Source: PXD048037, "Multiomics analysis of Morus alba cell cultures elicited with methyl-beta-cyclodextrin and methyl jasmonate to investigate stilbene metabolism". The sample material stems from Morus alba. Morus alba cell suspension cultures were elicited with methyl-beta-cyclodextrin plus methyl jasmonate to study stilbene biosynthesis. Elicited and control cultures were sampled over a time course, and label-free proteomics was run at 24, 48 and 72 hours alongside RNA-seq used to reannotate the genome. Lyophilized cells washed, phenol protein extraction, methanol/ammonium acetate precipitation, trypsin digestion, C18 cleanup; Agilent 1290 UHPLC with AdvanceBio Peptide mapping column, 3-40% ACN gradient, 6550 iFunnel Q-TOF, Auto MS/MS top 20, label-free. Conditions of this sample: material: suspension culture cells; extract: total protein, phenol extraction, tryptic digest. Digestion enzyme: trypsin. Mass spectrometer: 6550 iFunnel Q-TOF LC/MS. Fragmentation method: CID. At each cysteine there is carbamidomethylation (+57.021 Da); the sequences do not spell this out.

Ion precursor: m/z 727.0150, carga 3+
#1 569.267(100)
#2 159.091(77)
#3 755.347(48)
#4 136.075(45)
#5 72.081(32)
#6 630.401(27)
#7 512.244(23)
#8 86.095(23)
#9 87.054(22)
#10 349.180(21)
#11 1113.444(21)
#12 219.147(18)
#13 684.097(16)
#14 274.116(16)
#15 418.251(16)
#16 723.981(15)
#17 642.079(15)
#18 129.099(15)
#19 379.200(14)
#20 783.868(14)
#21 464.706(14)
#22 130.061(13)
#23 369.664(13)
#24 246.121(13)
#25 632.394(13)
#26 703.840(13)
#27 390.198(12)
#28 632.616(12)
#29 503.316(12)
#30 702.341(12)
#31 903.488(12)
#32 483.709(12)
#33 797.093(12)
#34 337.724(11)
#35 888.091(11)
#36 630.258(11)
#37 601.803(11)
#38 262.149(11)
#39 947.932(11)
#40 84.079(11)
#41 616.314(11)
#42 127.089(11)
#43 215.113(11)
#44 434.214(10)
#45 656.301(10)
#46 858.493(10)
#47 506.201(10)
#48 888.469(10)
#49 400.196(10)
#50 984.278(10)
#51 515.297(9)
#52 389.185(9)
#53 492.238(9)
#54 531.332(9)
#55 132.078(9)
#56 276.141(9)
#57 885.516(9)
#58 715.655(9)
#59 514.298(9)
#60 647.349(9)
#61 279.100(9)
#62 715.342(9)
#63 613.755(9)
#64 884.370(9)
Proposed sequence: FVK(carb)LVSWYDNEWGYSSR (confidence 80%) / (carb)-FVKLVSWYDNEWGYSSR (confidence 10%)
Same sequence; the site is what is uncertain.
Observed mass: 2178.023 Da
Interpreted peaks (best match):
72.081	V immonium
86.095	L/I immonium
87.054	N immonium
136.075	Y immonium
159.091	W immonium
219.147	a2
246.121	int SW-CO
262.149	y2
274.116	int SW
349.180	y3
369.664	y6-NH3²⁺
418.251	b3
512.244	y4
514.298	b4-NH3
531.332	b4
569.267	y5
630.258	y10-NH3²⁺
630.401	b5
703.840	b11-H2O²⁺
755.347	y6
885.516	b7-H2O
1113.444	y9